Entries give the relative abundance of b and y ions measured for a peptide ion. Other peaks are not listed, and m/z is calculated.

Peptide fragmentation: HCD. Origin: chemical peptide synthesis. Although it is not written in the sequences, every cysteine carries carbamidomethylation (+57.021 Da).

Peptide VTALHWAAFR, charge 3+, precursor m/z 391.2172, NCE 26
175.1190 / 0.08 <y1>;
201.1234 / 0.10 <b2>;
322.1874 / 0.19 <y2>;
393.2245 / 0.13 <y3>;
394.2036 / 1.00 <y6 2+>;
450.7456 / 0.22 <y7 2+>;
464.2616 / 0.43 <y4>;
486.2641 / 0.33 <y8 2+>;
522.3035 / 0.01 <b5>;
536.7880 / 0.70 <y9 2+>;
650.3409 / 1.00 <y5>;
787.3998 / 0.37 <y6>;
900.4839 / 0.09 <y7>

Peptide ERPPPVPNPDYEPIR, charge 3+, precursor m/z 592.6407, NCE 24
175.1190 / 0.01 <y1>;
193.1315 / 0.01 <y3 2+>;
240.6319 / 0.11 <b4 2+>;
286.1510 / 0.05 <b2>;
288.2030 / 0.01 <y2>;
289.1583 / 0.13 <b5 2+>;
338.6925 / 0.03 <b6 2+>;
383.2037 / 0.01 <b3>;
385.2558 / 0.06 <y3>;
387.2189 / 0.04 <b7 2+>;
444.2403 / 0.03 <b8 2+>;
445.2243 / 0.36 <y7 2+>;
480.2565 / 0.01 <b4>;
492.7667 / 0.01 <b9 2+>;
502.2458 / 0.02 <y8 2+>;
514.2984 / 0.04 <y4>;
550.2802 / 0.01 <b10 2+>;
550.7722 / 0.71 <y9 2+>;
577.3093 / 0.01 <b5>;
631.8118 / 0.01 <b11 2+>;
648.8328 / 0.01 <y11 2+>;
676.3777 / 1.00 <b6>;
696.3331 / 0.01 <b12 2+>;
697.3591 / 0.01 <y12 2+>;
745.8856 / 0.05 <y13 2+>;
792.3887 / 0.04 <y6>;
801.4016 / 0.01 <b14 2+>;
887.4734 / 0.14 <b8>;
889.4414 / 0.48 <y7>;
1003.4843 / 0.04 <y8>;
1099.5531 / 0.01 <b10>;
1100.5371 / 0.10 <y9>;
1199.6055 / 0.01 <y10>

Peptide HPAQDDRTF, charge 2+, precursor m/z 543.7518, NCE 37
166.0863 / 0.06 <y1>;
235.1190 / 0.62 <b2>;
267.1339 / 0.07 <y2>;
410.6884 / 0.06 <b7 2+>;
423.2350 / 0.13 <y3>;
461.2123 / 0.18 <b8 2+>;
475.2223 / 0.13 <y8 2+>;
538.2620 / 0.39 <y4>;
653.2889 / 0.14 <y5>;
781.3475 / 0.41 <y6>;
852.3846 / 0.79 <y7>;
949.4374 / 1.00 <y8>

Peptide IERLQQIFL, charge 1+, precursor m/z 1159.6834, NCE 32
399.2350 / 0.20 <b3>;
640.3777 / 0.12 <b5>;
768.4363 / 0.10 <b6>;
881.5203 / 0.09 <b7>;
917.5567 / 0.34 <y7>;
1028.5887 / 0.12 <b8>;
1046.5994 / 1.00 <y8>

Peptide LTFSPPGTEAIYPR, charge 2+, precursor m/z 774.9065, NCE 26
175.1190 / 0.01 <y1>;
215.1390 / 0.06 <b2>;
272.1717 / 0.03 <y2>;
362.2074 / 0.01 <b3>;
435.2350 / 0.04 <y3>;
449.2395 / 0.07 <b4>;
502.2640 / 0.04 <y9 2+>;
546.2922 / 0.01 <b5>;
548.3191 / 0.01 <y4>;
550.7904 / 1.00 <y10 2+>;
594.3064 / 0.08 <y11 2+>;
619.3562 / 0.02 <y5>;
667.8406 / 0.01 <y12 2+>;
700.3665 / 0.01 <b7>;
718.3644 / 0.01 <y13 2+>;
748.3988 / 0.01 <y6>;
801.4141 / 0.01 <b8>;
849.4465 / 0.01 <y7>;
906.4680 / 0.02 <y8>;
1001.4938 / 0.01 <b10>;
1003.5208 / 0.18 <y9>;
1100.5735 / 0.39 <y10>;
1114.5779 / 0.01 <b11>;
1187.6055 / 0.09 <y11>;
1277.6412 / 0.01 <b12>;
1334.6740 / 0.04 <y12>;
1435.7216 / 0.01 <y13>

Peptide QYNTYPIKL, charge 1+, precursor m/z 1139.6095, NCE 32
260.1969 / 0.61 <y2>;
292.1292 / 0.21 <b2>;
373.2809 / 0.04 <y3>;
406.1721 / 0.10 <b3>;
470.3337 / 1.00 <y4>;
507.2198 / 0.29 <b4>;
633.3970 / 0.24 <y5>;
670.2831 / 0.12 <b5>;
734.4447 / 0.09 <y6>;
848.4876 / 0.08 <y7>;
880.4199 / 0.04 <b7>;
1011.5510 / 0.03 <y8>

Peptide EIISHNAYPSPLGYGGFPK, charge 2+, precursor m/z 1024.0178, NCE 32
147.1128 / 0.10 <y1>;
243.1339 / 0.21 <b2>;
244.1656 / 0.79 <y2>;
356.2180 / 0.04 <b3>;
391.2340 / 0.08 <y3>;
443.2500 / 0.03 <b4>;
448.2554 / 0.10 <y4>;
505.2769 / 0.23 <y5>;
580.3090 / 0.13 <b5>;
668.3402 / 0.11 <y6>;
677.3455 / 0.07 <y13 2+>;
694.3519 / 0.25 <b6>;
725.3617 / 0.18 <y7>;
765.3890 / 0.40 <b7>;
802.8964 / 0.09 <y15 2+>;
838.4457 / 0.02 <y8>;
846.4125 / 0.06 <y16 2+>;
902.9545 / 0.04 <y17 2+>;
928.4523 / 0.41 <b8>;
935.4985 / 0.33 <y9>;
1022.5306 / 0.08 <y10>;
1112.5371 / 0.07 <b10>;
1119.5834 / 1.00 <y11>;
1282.6466 / 0.26 <y12>;
1322.6740 / 0.03 <b12>;
1353.6837 / 0.22 <y13>;
1379.6954 / 0.04 <b13>;
1467.7267 / 0.19 <y14>;
1542.7587 / 0.02 <b14>;
1604.7856 / 0.03 <y15>;
1656.8016 / 0.03 <b16>;
1691.8176 / 0.04 <y16>;
1803.8701 / 0.05 <b17>;
1804.9017 / 0.07 <y17>

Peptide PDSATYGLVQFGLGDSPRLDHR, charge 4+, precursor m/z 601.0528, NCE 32
175.1190 / 0.14 <y1>;
213.0870 / 0.05 <b2>;
294.1631 / 0.04 <y7 3+>;
300.1190 / 0.03 <b3>;
312.1779 / 1.00 <y2>;
371.1561 / 0.04 <b4>;
389.2073 / 0.01 <y10 3+>;
397.2250 / 0.02 <y6 2+>;
408.2144 / 0.01 <y11 3+>;
440.7410 / 0.16 <y7 2+>;
457.2372 / 0.01 <y12 3+>;
472.2038 / 0.07 <b5>;
498.2545 / 0.02 <y8 2+>;
526.7653 / 0.19 <y9 2+>;
540.2889 / 0.01 <y4>;
583.3073 / 0.16 <y10 2+>;
611.8180 / 0.47 <y11 2+>;
635.2672 / 0.03 <b6>;
685.3522 / 0.48 <y12 2+>;
692.2886 / 0.16 <b7>;
730.3748 / 0.01 <y20 3+>;
749.3815 / 0.34 <y13 2+>;
793.4427 / 0.01 <y6>;
798.9157 / 0.08 <y14 2+>;
805.3727 / 0.18 <b8>;
855.4577 / 0.01 <y15 2+>;
880.4748 / 0.01 <y7>;
904.4411 / 0.03 <b9>;
1032.4996 / 0.02 <b10>

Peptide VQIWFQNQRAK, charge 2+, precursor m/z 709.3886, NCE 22
147.1128 / 0.10 <y1>;
218.1499 / 0.07 <y2>;
228.1343 / 1.00 <b2>;
341.2183 / 0.47 <b3>;
374.2510 / 0.08 <y3>;
502.3096 / 0.06 <y4>;
527.2977 / 0.14 <b4>;
539.2831 / 0.27 <y8 2+>;
595.8251 / 0.78 <y9 2+>;
600.8173 / 0.07 <b9 2+>;
616.3525 / 0.17 <y5>;
636.3358 / 0.07 <b10 2+>;
659.8544 / 0.30 <y10 2+>;
674.3661 / 0.09 <b5>;
744.4111 / 0.31 <y6>;
802.4246 / 0.03 <b6>;
891.4796 / 0.43 <y7>;
1077.5588 / 0.57 <y8>;
1190.6429 / 0.38 <y9>;
1200.6272 / 0.05 <b9>;
1271.6643 / 0.05 <b10>

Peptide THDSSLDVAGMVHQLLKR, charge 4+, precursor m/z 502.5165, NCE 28
175.1190 / 0.13 <y1>;
239.1139 / 0.06 <b2>;
303.2139 / 0.04 <y2>;
354.1408 / 0.04 <b3>;
361.2148 / 0.02 <y9 3+>;
378.6616 / 0.09 <b7 2+>;
384.8939 / 0.05 <y10 3+>;
397.7534 / 0.19 <y6 2+>;
416.2980 / 0.03 <y3>;
417.9167 / 0.02 <y11 3+>;
428.1958 / 0.05 <b8 2+>;
447.2876 / 0.14 <y7 2+>;
512.8079 / 0.09 <y8 2+>;
528.2049 / 0.17 <b5>;
529.3820 / 0.04 <y4>;
541.3186 / 0.92 <y9 2+>;
576.8372 / 1.00 <y10 2+>;
626.3713 / 0.27 <y11 2+>;
641.2889 / 0.03 <b6>;
657.4406 / 0.12 <y5>;
683.8848 / 0.27 <y12 2+>;
756.3159 / 0.61 <b7>;
794.4995 / 0.13 <y6>;
855.3843 / 0.11 <b8>;
893.5679 / 0.04 <y7>

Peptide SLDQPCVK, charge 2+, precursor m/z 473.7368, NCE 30
147.1128 / 0.23 <y1>;
201.1234 / 0.46 <b2>;
246.1812 / 0.04 <y2>;
316.1503 / 0.11 <b3>;
406.2119 / 0.06 <y3>;
444.2089 / 0.04 <b4>;
503.2646 / 0.82 <y4>;
631.3232 / 0.16 <y5>;
746.3502 / 1.00 <y6>